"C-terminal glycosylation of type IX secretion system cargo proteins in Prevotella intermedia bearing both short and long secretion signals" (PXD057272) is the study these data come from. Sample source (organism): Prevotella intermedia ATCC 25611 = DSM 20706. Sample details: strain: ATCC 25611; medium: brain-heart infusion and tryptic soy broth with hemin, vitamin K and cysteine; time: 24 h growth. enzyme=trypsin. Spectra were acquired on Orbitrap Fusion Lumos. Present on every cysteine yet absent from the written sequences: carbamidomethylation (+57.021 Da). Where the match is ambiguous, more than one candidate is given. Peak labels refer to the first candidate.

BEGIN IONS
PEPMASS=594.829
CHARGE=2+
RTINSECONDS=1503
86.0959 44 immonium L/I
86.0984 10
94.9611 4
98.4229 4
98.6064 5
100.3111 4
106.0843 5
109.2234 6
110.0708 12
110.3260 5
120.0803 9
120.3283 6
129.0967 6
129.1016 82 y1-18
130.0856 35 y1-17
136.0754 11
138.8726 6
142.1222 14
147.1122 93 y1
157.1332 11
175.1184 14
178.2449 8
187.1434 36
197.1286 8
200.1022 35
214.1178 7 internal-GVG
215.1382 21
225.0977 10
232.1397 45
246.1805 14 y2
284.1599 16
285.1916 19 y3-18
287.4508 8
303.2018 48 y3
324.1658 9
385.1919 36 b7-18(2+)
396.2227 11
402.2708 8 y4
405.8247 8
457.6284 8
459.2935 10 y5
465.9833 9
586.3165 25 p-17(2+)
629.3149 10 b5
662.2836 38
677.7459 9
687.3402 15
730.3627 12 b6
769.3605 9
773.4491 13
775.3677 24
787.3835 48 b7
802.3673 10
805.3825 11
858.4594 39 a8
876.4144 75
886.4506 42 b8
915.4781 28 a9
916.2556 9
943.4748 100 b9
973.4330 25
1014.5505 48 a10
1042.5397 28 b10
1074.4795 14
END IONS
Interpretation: RNMLNTGVGVK
Reliability: very strong
Modifications: none
Formula: C49H89N17O15S
Monoisotopic mass: 1187.6445 Da
Bond coverage: 6 of 10
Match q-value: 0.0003
Observed mass: 1187.643 Da
Order taken from the database: R1-N5